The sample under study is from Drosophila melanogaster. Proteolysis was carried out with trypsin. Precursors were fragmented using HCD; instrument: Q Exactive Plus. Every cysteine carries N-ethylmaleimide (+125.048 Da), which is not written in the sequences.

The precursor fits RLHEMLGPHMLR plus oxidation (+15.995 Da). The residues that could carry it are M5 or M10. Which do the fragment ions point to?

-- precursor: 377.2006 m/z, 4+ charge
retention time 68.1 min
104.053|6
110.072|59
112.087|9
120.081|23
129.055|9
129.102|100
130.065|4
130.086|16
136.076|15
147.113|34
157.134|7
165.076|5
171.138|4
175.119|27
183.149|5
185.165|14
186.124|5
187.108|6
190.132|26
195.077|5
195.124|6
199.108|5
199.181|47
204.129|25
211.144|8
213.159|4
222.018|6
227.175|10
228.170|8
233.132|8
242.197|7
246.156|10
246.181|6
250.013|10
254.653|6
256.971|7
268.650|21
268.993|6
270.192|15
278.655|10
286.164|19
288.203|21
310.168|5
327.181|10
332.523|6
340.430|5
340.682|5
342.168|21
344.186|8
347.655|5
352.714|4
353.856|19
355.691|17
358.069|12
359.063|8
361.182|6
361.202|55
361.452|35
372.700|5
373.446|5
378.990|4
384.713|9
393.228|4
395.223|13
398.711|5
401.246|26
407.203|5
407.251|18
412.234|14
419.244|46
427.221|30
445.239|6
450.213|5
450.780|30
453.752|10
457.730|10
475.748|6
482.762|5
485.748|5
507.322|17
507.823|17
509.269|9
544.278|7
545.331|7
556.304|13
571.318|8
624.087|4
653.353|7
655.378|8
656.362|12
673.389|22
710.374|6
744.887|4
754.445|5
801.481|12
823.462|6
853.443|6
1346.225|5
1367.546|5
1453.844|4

The modification is on M5: RLHEM[Oxidation]LGPHMLR. M5 accounts for b5^2+ at 342.168, y3 at 419.244 and b7^2+ at 427.221, which M10 cannot do.

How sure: 99%
Matched peaks: [(104.053, "Imm-M"), (110.072, "Imm-H"), (112.087, "Imm-R-NH3"), (175.119, "y1"), (195.124, "b3-H2O^2+"), (204.129, "b3^2+"), (242.197, "a2"), (268.650, "b4^2+"), (270.192, "b2"), (278.655, "y4^2+"), (288.203, "y2"), (327.181, "y5^2+"), (342.168, "b5^2+"), (355.691, "y6^2+"), (361.202, "parent-CH4SO^4+"), (361.452, "parent-CH4SO^4+ iso1"), (372.700, "parent-H2O^4+"), (398.711, "b6^2+"), (407.251, "b3"), (412.234, "y7^2+"), (419.244, "y3"), (427.221, "b7^2+"), (453.752, "y8-CH4SO^2+"), (475.748, "b8^2+"), (485.748, "y8^2+"), (544.278, "b9^2+"), (556.304, "y4"), (653.353, "y5"), (710.374, "y6"), (823.462, "y7"), (853.443, "b7")]